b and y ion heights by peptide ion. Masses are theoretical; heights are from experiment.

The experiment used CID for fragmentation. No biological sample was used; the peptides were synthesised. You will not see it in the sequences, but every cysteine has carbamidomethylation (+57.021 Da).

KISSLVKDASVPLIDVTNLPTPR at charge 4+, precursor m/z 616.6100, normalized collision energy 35
• 175.119 (26) y1
• 187.113 (39) y3(2+)
• 235.640 (678) y4(2+)
• 242.186 (25) b2
• 252.837 (9) b7(3+)
• 265.171 (6) b5(2+)
• 272.172 (735) y2
• 291.180 (6) b8(3+)
• 292.182 (172) y5(2+)
• 314.705 (50) b6(2+)
• 314.859 (50) b9(3+)
• 329.218 (176) b3
• 349.203 (39) y6(2+)
• 373.219 (592) y3
• 376.892 (24) b11(3+)
• 378.753 (16) b7(2+)
• 399.727 (287) y7(2+)
• 409.243 (261) b12(3+)
• 416.250 (26) b4
• 436.266 (52) b8(2+)
• 446.938 (218) b13(3+)
• 449.261 (134) y8(2+)
• 470.272 (9999) y4
• 484.633 (1083) b14(3+)
• 506.775 (144) y9(2+)
• 515.301 (119) b10(2+)
• 522.975 (520) b15(3+)
• 529.334 (111) b5
• 555.998 (2313) b16(3+)
• 563.317 (261) y10(2+)
• 564.835 (2575) b11(2+)
• 583.356 (2678) y5
• 589.680 (1589) b17(3+)
• 612.679 (3) y17(3+)
• 627.695 (188) b18(3+)
• 628.403 (939) b6
• 668.385 (135) y12(2+)
• 669.903 (3364) b13(2+)
• 683.397 (51) y19(3+)
• 697.399 (1865) y6
• 697.740 (1865) b20(3+)
• 712.407 (107) y20(3+)
• 726.445 (2322) b14(2+)
• 731.423 (1038) b21(3+)
• 756.498 (67) b7
• 761.435 (77) y14(2+)
• 763.774 (91) b22(3+)
• 779.113 (193) y22(3+)
• 783.959 (6054) b15(2+)
• 798.447 (2069) y7
• 833.493 (1811) b16(2+)
• 854.467 (33) y16(2+)
• 884.017 (850) b17(2+)
• 897.515 (222) y8
• 941.038 (7587) b18(2+)
• 997.580 (2224) b19(2+)
• 1012.542 (438) y9
• 1024.591 (6) y19(2+)
• 1029.594 (9) b10
• 1046.107 (5) b20(2+)
• 1096.630 (5) b21(2+)
• 1111.623 (9) y21(2+)
• 1125.626 (20) y10
• 1128.662 (103) b11
• 1145.157 (2) b22(2+)
• 1225.715 (5) b12
• 1238.710 (6) y11

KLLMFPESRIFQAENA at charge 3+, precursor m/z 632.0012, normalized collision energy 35
• 204.098 (575) y2
• 242.186 (35) b2
• 317.193 (95) b5(2+)
• 333.140 (172) y3
• 355.270 (29) b3
• 365.720 (27) b6(2+)
• 404.178 (516) y4
• 430.241 (58) b7(2+)
• 473.757 (54) b8(2+)
• 474.749 (24) y8(2+)
• 486.311 (248) b4
• 518.265 (60) y9(2+)
• 532.236 (378) y5
• 551.807 (705) b9(2+)
• 582.786 (290) y10(2+)
• 608.350 (1273) b10(2+)
• 679.305 (142) y6
• 681.884 (3064) b11(2+)
• 730.432 (60) b6
• 745.913 (6098) b12(2+)
• 770.367 (116) y13(2+)
• 781.432 (4604) b13(2+)
• 792.389 (108) y7
• 826.909 (127) y14(2+)
• 845.953 (9999) b14(2+)
• 859.475 (162) b7
• 883.451 (710) y15(2+)
• 902.974 (4677) b15(2+)
• 946.507 (44) b8
• 948.490 (23) y8
• 1035.522 (18) y9
• 1164.564 (14) y10
• 1215.692 (3) b10
• 1362.760 (14) b11
• 1539.726 (8) y13

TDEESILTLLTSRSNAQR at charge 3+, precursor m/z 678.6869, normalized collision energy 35
• 217.082 (891) b2
• 288.148 (11) y5(2+)
• 303.178 (41) y2
• 346.124 (607) b3
• 366.199 (150) y6(2+)
• 374.215 (237) y3
• 409.715 (355) y7(2+)
• 460.239 (1019) y8(2+)
• 475.167 (746) b4
• 488.258 (93) y4
• 516.781 (957) y9(2+)
• 562.199 (326) b5
• 573.323 (1608) y10(2+)
• 575.290 (401) y5
• 623.847 (2707) y11(2+)
• 730.386 (81) b13(2+)
• 731.391 (30) y6
• 736.931 (2208) y13(2+)
• 773.902 (40) b14(2+)
• 780.447 (8900) y14(2+)
• 788.367 (317) b7
• 818.423 (16) y7
• 830.923 (44) b15(2+)
• 844.968 (4211) y15(2+)
• 866.442 (21) b16(2+)
• 889.415 (166) b8
• 909.489 (9999) y16(2+)
• 919.470 (39) y8
• 930.471 (50) b17(2+)
• 967.003 (1732) y17(2+)
• 1002.499 (80) b9
• 1032.554 (8) y9
• 1115.583 (118) b10
• 1145.639 (4) y10
• 1216.631 (36) b11
• 1246.686 (4) y11
• 1303.663 (5) b12

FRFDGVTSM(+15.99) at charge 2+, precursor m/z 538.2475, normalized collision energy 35
• 166.053 (2219) y1
• 253.085 (3440) y2
• 304.177 (438) b2
• 312.150 (18) b5(2+)
• 354.133 (4995) y3
• 361.685 (5) b6(2+)
• 412.208 (86) b7(2+)
• 451.245 (268) b3
• 453.201 (217) y4
• 455.725 (347) b8(2+)
• 464.713 (282) y8(2+)
• 510.223 (1295) y5
• 566.272 (821) b4
• 623.294 (306) b5
• 625.250 (165) y6
• 722.362 (9999) b6
• 772.318 (654) y7
• 823.410 (5371) b7
• 910.442 (3681) b8
• 928.419 (67) y8

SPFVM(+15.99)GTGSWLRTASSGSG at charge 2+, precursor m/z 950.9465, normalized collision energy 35
• 307.125 (394) y4
• 332.160 (1357) b3
• 394.157 (2035) y5
• 418.217 (127) y9(2+)
• 431.229 (2439) b4
• 465.194 (826) y6
• 511.257 (760) y10(2+)
• 566.242 (2888) y7
• 578.264 (2151) b5
• 583.283 (363) y12(2+)
• 635.286 (2289) b6
• 662.318 (1196) y14(2+)
• 668.329 (1499) b12(2+)
• 722.343 (9999) y8
• 736.333 (3481) b7
• 754.372 (3718) b14(2+)
• 785.370 (2353) y16(2+)
• 793.355 (1783) b8
• 797.888 (7172) b15(2+)
• 835.427 (6205) y9
• 841.404 (6777) b16(2+)
• 858.904 (3745) y17(2+)
• 869.914 (4668) b17(2+)
• 880.387 (3159) b9
• 907.431 (6733) y18(2+)
• 913.431 (8232) b18(2+)
• 1021.506 (4465) y10
• 1066.466 (958) b10
• 1108.538 (3020) y11
• 1165.560 (6904) y12
• 1179.550 (2705) b11
• 1266.607 (3032) y13
• 1323.629 (8881) y14
• 1335.651 (4936) b12
• 1436.699 (3127) b13
• 1470.664 (5966) y15
• 1507.736 (4912) b14
• 1569.733 (2046) y16
• 1594.768 (957) b15
• 1681.800 (418) b16
• 1716.801 (591) y17

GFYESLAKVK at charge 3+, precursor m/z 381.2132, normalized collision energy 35
• 123.594 (2) y2(2+)
• 147.113 (83) y1
• 205.097 (827) b2
• 223.160 (74) y4(2+)
• 246.181 (51) y2
• 279.702 (15) y5(2+)
• 323.218 (169) y6(2+)
• 368.160 (79) b3
• 387.740 (210) y7(2+)
• 445.313 (64) y4
• 448.729 (186) b8(2+)
• 469.271 (9999) y8(2+)
• 497.203 (122) b4
• 498.263 (47) b9(2+)
• 542.805 (25) y9(2+)
• 558.397 (29) y5
• 584.235 (72) b5
• 645.429 (102) y6
• 697.319 (7) b6
• 768.356 (6) b7
• 774.472 (7) y7
• 896.451 (1) b8

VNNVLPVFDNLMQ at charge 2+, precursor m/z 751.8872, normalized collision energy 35
• 214.119 (77) b2
• 278.117 (170) y2
• 328.162 (491) b3
• 391.201 (217) y3
• 427.230 (811) b4
• 505.244 (146) y4
• 540.314 (5122) b5
• 620.271 (760) y5
• 637.367 (76) b6
• 736.435 (2627) b7
• 767.339 (805) y6
• 866.408 (301) y7
• 883.504 (897) b8
• 963.460 (9999) y8
• 998.531 (201) b9
• 1076.544 (1382) y9
• 1112.573 (69) b10
• 1175.613 (36) y10
• 1225.658 (314) b11
• 1289.656 (18) y11
• 1356.698 (817) b12
• 1403.699 (14) y12

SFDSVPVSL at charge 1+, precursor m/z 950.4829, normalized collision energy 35
• 318.202 (24) y3
• 350.135 (127) b3
• 415.255 (9999) y4
• 437.167 (55) b4
• 514.324 (215) y5
• 536.235 (783) b5
• 601.356 (87) y6
• 633.288 (243) b6
• 716.383 (135) y7
• 732.356 (1203) b7
• 819.388 (1073) b8
• 863.451 (29) y8

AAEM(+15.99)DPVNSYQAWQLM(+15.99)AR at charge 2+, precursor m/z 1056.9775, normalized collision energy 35
• 393.191 (2267) y3
• 419.159 (558) b4
• 506.276 (4079) y4
• 534.186 (3303) b5
• 631.239 (226) b6
• 634.334 (8979) y5
• 635.306 (2661) y10(2+)
• 692.327 (144) y11(2+)
• 730.308 (4121) b7
• 790.388 (1983) y13(2+)
• 820.413 (9999) y6
• 844.351 (3049) b8
• 847.901 (670) y14(2+)
• 891.451 (9228) y7
• 921.419 (1354) y15(2+)
• 931.383 (2383) b9
• 985.940 (1918) y16(2+)
• 1019.509 (7978) y8
• 1021.459 (2164) y17(2+)
• 1094.446 (2201) b10
• 1182.572 (4758) y9
• 1222.505 (2973) b11
• 1269.604 (5981) y10
• 1293.542 (3728) b12
• 1383.647 (6401) y11
• 1479.621 (4316) b13
• 1482.716 (549) y12
• 1579.769 (6782) y13
• 1607.679 (2293) b14
• 1694.796 (1332) y14
• 1720.764 (1593) b15
• 1841.831 (34) y15
• 1867.799 (865) b16
• 1938.836 (657) b17

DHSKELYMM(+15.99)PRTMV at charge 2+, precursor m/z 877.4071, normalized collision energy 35
• 253.093 (464) b2
• 340.125 (336) b3
• 437.209 (56) b7(2+)
• 441.206 (95) y7(2+)
• 468.220 (297) b4
• 502.729 (75) b8(2+)
• 506.276 (121) y4
• 522.737 (101) y8(2+)
• 576.247 (79) b9(2+)
• 579.279 (1028) y9(2+)
• 597.263 (386) b5
• 603.328 (3313) y5
• 707.848 (627) y11(2+)
• 710.347 (1507) b6
• 750.364 (1758) y6
• 751.364 (1548) y12(2+)
• 818.868 (2186) b13(2+)
• 819.894 (9999) y13(2+)
• 881.404 (304) y7
• 1004.451 (1286) b8
• 1044.468 (3103) y8
• 1151.486 (1759) b9
• 1157.552 (2467) y9
• 1248.539 (23) b10
• 1286.594 (2060) y10
• 1404.640 (25) b11
• 1414.689 (953) y11
• 1501.721 (863) y12
• 1505.688 (8) b12

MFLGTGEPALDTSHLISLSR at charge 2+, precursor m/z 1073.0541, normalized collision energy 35
• 375.235 (101) y3
• 392.200 (78) b3
• 449.222 (52) b4
• 462.267 (1238) y4
• 550.269 (67) b5
• 575.351 (818) y5
• 607.291 (95) b6
• 621.346 (72) y11(2+)
• 688.435 (771) y6
• 705.391 (1182) y13(2+)
• 729.340 (10) b14(2+)
• 736.333 (596) b7
• 769.912 (59) y14(2+)
• 798.423 (681) y15(2+)
• 825.494 (659) y7
• 833.386 (59) b8
• 842.424 (72) b16(2+)
• 848.947 (522) y16(2+)
• 877.458 (1777) y17(2+)
• 904.423 (158) b9
• 912.526 (764) y8
• 934.000 (2131) y18(2+)
• 942.482 (52) b18(2+)
• 1007.534 (282) y19(2+)
• 1013.574 (2207) y9
• 1017.507 (408) b10
• 1128.601 (1819) y10
• 1132.534 (392) b11
• 1233.582 (120) b12
• 1241.685 (957) y11
• 1312.722 (368) y12
• 1320.614 (80) b13
• 1409.775 (9999) y13
• 1457.673 (335) b14
• 1538.817 (400) y14
• 1570.757 (647) b15
• 1595.839 (1041) y15
• 1683.841 (1350) b16
• 1696.886 (197) y16
• 1753.908 (310) y17
• 1770.873 (123) b17
• 1866.992 (166) y18
• 1883.957 (290) b18
• 1970.989 (127) b19